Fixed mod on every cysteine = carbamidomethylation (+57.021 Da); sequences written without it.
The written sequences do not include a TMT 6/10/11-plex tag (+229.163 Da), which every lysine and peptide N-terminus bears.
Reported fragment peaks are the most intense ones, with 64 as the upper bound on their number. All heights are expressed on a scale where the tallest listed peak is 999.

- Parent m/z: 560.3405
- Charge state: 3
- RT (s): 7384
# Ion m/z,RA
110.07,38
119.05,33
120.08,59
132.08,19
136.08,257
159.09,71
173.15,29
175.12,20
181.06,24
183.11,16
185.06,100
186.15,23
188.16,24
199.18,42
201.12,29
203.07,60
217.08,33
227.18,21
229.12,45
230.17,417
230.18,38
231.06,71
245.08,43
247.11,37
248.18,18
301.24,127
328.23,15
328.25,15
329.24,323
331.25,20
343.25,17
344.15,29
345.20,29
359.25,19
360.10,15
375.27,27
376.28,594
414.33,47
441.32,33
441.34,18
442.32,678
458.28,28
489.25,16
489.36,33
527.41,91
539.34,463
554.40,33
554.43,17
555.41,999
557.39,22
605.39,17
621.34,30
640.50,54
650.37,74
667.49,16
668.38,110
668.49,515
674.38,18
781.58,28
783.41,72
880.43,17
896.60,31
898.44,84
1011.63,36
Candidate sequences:
#1 VLLLIDDEYK (99%)
Formula: C73[13C]8H133N13[15N]2O22
Monoisotopic mass: 1677.9959 Da
Precursor error: +2.3 ppm
Measured neutral mass: 1678.000 Da
Explained peaks:
136.08  imm(Y)
199.18  LL-CO internal
201.12  ID-CO internal
203.07  DD-CO internal
217.08  DE-CO internal
227.18  LL internal
229.12  ID internal
230.17  whole tag
231.06  DD internal
245.08  DE internal
301.24  a(1)
329.24  b(1)
344.15  IDD internal
359.25  y(1)-NH3
360.10  DDE internal
376.28  y(1)
414.33  a(2)
442.32  b(2)
527.41  a(3)
539.34  y(2)
555.41  b(3)
640.50  a(4)
650.37  y(3)-H2O
668.38  y(3)
668.49  b(4)
781.58  b(5)
783.41  y(4)
880.43  y(5)-H2O
896.60  b(6)
898.44  y(5)
1011.63  b(7)

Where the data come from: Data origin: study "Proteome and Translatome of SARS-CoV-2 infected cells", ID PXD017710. The sample was sourced from Homo sapiens. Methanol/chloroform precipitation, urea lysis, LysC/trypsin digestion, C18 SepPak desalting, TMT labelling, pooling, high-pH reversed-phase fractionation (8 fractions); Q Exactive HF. Sample conditions: run type: fraction series; material: cells; fraction: 5. The protein sample was treated with trypsin for digestion. These are HCD spectra acquired on Q Exactive HF.